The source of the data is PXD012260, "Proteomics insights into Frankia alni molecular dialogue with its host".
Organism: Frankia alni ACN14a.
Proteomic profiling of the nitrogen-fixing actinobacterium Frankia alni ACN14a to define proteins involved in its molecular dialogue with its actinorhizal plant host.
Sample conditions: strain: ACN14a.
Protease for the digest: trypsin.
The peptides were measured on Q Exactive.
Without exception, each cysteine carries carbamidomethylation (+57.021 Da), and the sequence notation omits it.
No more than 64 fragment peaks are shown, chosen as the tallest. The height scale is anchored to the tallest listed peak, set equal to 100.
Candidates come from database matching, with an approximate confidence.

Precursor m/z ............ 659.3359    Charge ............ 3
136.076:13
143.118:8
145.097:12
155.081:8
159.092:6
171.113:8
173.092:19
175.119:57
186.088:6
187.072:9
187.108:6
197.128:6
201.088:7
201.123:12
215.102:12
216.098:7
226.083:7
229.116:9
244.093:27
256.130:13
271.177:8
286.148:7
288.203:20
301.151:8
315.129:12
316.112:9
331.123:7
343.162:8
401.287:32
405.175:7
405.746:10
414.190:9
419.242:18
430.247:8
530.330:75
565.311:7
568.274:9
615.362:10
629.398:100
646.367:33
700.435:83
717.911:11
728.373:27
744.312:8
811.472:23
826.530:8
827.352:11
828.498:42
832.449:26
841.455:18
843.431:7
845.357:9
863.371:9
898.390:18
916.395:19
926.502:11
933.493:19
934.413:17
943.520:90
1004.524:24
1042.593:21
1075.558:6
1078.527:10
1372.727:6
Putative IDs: {"ATTGSSVDSGAVDQAVEIIR": "very strong, 99%"}
Mods: none; Precursor error: +0.0 ppm; Share of listed intensity explained: 66%; Cleavages seen: 11 of 19; Source protein: Protein translocase subunit SecD (secD, Q0RNU3); Location: 58-77; Precursor neutral mass: 1974.986 Da
Peak labels:
- 143.118: int(AV-CO)
- 145.097: a2
- 155.081: b2-H2O
- 171.113: int(AV)
- 173.092: b2
- 175.119: y1
- 187.108: int(SV)
- 215.102: int(VD)
- 216.098: int(SGA)
- 244.093: int(DQ)
- 256.130: b3-H2O
- 271.177: y2-NH3
- 288.203: y2
- 315.129: int(DQA)
- 331.123: int(DSGA)
- 343.162: int(VDQ)
- 401.287: y3
- 405.746: y7-H2O++
- 530.330: y4
- 629.398: y5
- 700.435: y6
- 811.472: y7-NH3
- 828.498: y7
- 845.357: b10-H2O
- 863.371: b10
- 916.395: b11-H2O
- 926.502: y8-NH3
- 934.413: b11
- 943.520: y8
- 1042.593: y9
Further peaks fit a co-eluting peptide: GAGGAYIYAAFTR (2+), giving b3 186.088, y5 565.311, y6 728.373, y7 841.455, y8 1004.524, y9 1075.558